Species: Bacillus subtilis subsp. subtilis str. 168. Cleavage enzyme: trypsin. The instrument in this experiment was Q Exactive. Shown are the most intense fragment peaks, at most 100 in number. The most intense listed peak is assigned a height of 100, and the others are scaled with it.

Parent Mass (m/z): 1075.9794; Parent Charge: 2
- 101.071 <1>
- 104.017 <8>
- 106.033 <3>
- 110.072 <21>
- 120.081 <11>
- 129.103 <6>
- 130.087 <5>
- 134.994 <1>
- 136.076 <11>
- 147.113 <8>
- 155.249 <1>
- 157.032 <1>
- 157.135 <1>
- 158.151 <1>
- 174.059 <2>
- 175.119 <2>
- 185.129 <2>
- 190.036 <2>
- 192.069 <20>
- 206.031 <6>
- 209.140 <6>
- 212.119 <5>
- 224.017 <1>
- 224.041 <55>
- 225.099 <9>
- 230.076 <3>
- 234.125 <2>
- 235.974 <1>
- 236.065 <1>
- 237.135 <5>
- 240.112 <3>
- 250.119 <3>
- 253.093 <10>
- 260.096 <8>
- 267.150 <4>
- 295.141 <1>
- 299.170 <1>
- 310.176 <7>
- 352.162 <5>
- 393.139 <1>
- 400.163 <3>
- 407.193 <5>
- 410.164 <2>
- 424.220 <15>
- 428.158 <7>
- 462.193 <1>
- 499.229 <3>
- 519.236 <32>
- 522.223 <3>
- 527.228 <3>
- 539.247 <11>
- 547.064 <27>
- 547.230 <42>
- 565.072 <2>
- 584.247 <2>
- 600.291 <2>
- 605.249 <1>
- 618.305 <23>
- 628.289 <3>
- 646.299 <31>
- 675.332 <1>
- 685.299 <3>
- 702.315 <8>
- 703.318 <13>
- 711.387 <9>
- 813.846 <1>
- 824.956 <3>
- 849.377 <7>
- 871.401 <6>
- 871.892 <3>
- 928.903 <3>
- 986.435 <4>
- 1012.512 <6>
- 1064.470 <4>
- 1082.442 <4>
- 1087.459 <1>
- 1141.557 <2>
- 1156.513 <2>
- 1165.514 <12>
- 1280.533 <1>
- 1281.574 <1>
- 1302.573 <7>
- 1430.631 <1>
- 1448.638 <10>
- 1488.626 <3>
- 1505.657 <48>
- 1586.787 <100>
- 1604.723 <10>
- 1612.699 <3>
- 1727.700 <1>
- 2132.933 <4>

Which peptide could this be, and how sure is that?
{"FFDHVGPADTSQFYDNYK": 0.99}

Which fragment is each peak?
ion	m/z
Q immonium	101.071
H immonium	110.072
F immonium	120.081
y1-18	129.103
y1-17	130.087
Y immonium	136.076
y1	147.113
HV-28 internal	209.140
DH-28 internal	225.099
DN internal	230.076
HV internal	237.135
DH internal	253.093
a2	267.150
b2	295.141
y2	310.176
DHV internal	352.162
YDN internal	393.139
FDH internal	400.163
y3-17	407.193
b3	410.164
y3	424.220
FDHV internal	499.229
a4	519.236
y4-17	522.223
y4	539.247
b4	547.230
a5	618.305
b5-18	628.289
b5	646.299
b6-18	685.299
y5	702.315
b6	703.318
y6	849.377
b8	871.401
y16^2	928.903
b9	986.435
y8	1064.470
b11-18	1156.513
y9	1165.514
y10	1280.533
b12	1302.573
y12-18	1430.631
y12	1448.638
y13-17	1488.626
y13	1505.657
y14	1604.723
b14	1612.699
b15	1727.700

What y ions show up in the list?
y1, y2, y3, y4, y5, y6, y8, y9, y10, y12, y13, y14 and y16.

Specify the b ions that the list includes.
b2, b3, b4, b5, b6, b8, b9, b12, b14 and b15.